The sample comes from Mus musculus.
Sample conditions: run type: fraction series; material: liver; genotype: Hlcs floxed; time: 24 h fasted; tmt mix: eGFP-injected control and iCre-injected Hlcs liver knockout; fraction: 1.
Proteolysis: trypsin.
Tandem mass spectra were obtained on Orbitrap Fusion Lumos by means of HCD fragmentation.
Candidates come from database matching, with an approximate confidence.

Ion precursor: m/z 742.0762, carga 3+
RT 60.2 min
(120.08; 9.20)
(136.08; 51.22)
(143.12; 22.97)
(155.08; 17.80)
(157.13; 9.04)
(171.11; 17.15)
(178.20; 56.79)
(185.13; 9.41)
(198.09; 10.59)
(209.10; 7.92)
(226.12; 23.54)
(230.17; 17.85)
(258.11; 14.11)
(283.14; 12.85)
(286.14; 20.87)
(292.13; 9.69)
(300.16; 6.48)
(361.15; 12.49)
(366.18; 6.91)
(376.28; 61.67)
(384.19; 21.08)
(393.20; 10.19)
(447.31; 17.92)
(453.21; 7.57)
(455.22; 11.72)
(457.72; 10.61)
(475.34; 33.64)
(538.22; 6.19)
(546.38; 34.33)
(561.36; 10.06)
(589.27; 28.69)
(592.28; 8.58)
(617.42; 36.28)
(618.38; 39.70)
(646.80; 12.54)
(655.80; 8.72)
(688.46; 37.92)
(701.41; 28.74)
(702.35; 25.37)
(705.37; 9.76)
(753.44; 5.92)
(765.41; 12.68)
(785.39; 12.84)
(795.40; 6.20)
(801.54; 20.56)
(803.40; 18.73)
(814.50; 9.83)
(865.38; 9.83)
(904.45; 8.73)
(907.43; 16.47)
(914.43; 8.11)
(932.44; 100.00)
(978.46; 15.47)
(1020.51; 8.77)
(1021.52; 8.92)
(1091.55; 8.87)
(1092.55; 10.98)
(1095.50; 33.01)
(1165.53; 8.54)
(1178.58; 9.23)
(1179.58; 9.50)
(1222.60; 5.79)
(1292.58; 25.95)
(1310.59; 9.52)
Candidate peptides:
#1 [+229.1629]-DEDITEYQSILAAAVK[+229.1629] | 0.99
Mods: a TMT 6/10/11-plex tag on the N-terminus and a TMT 6/10/11-plex tag on K16
Molecular formula: C93[13C]8H164N20[15N]2O33
Intensity explained: 53%
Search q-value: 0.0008
Protein's organism: Mus musculus
Observed mass: 2223.207 Da
Marked peaks:
136.08 Imm-Y
143.12 internal AV-CO
157.13 internal LA-CO
171.11 internal AV
185.13 internal LA
230.17 cleaved tag
292.13 internal YQ
376.28 y(1)
475.34 y(2)
546.38 y(3)
589.27 b(3)
617.42 y(4)
688.46 y(5)
702.35 b(4)
785.39 b(5)-H2O
801.54 y(6)
803.40 b(5)
904.45 a(6)
914.43 b(6)-H2O
932.44 b(6)
1095.50 b(7)
1292.58 b(9)-H2O
1310.59 b(9)